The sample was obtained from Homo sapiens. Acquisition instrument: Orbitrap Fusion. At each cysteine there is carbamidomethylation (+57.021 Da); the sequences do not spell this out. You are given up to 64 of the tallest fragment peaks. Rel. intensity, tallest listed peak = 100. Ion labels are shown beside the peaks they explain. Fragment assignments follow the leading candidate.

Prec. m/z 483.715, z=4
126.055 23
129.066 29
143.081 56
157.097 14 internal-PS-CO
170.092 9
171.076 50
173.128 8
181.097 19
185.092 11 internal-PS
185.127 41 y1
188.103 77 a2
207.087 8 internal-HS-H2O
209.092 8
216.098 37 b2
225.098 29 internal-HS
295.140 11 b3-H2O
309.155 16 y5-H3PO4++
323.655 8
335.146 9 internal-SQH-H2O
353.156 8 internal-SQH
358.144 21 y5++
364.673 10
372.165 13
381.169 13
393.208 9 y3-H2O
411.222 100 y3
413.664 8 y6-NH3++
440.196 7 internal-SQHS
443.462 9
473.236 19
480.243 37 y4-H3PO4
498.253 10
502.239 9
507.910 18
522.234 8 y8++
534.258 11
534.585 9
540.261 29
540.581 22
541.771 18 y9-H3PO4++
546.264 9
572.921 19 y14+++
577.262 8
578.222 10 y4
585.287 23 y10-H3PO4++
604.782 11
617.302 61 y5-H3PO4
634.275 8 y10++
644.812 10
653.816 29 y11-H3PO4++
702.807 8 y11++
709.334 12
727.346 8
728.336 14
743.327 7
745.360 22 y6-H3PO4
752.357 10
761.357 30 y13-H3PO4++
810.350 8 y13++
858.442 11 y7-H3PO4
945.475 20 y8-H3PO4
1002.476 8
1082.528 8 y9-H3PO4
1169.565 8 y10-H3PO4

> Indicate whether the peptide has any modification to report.
Yes, namely phosphorylation on S13 and a heavy SILAC label on R16.

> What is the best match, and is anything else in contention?
1. NTPSQHSHSIQHS[Phospho]PER[Label:13C(6)15N(4)] (99%)

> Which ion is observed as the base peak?
m/z 411.222 = y3; the last 3 residues (PER), charge 1+.

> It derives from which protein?
Bcl-2-associated transcription factor 1 (BCLAF1, Q9NYF8), residues 256 to 271.

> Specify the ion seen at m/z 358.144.
The peak at m/z 358.144 is assigned to y5++, which represents the last 5 residues (HSPER), charge 2+.